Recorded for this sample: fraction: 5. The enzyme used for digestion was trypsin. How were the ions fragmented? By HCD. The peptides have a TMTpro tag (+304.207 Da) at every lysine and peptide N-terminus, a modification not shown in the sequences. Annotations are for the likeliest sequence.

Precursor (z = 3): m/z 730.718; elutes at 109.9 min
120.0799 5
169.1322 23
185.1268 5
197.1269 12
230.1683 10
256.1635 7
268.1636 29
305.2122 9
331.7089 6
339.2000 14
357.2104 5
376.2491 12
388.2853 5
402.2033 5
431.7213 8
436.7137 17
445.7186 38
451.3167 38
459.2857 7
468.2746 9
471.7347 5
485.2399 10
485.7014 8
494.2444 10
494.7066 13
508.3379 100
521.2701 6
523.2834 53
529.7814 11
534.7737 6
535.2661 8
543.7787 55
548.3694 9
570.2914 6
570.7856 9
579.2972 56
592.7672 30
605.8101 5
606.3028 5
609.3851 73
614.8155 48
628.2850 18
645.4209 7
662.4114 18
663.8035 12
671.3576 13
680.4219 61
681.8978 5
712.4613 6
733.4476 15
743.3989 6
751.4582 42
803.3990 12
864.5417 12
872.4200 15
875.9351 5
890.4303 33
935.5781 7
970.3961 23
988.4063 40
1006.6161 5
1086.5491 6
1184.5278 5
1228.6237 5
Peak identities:
mz,ion
451.3167,y1
508.3379,y2
609.3851,y3
680.4219,y4
751.4582,y5
864.5417,y6
935.5781,y7
1006.6161,y8
376.2491,b1
523.2834,b2
988.4063,b6
1184.5278,b8
662.4114,y4-H2O
331.7089,y4-H2O²⁺
733.4476,y5-H2O
459.2857,y7-H2O²⁺
803.3990,b5-H3PO4
890.4303,b6-H3PO4
970.3961,b6-H2O
1086.5491,b8-H3PO4
1228.6237,b10-H3PO4
169.1322,PV-CO internal
185.1268,AL internal
197.1269,PV internal
256.1635,AAL internal
268.1636,PVA internal
339.2000,PVAA internal
357.2104,LAAT internal
305.2122,tag ion
Call: AM(+15.99)PS(+79.97)NSPVAALAATGK
Confidence: 0.98
Modifications: oxidation on M2 and phosphorylation on S4 | Calculated monoisotopic mass: 2189.1413 Da | Matched intensity: 58% | Cleavages seen: 11 of 15 | Measured neutral mass: 2189.132 Da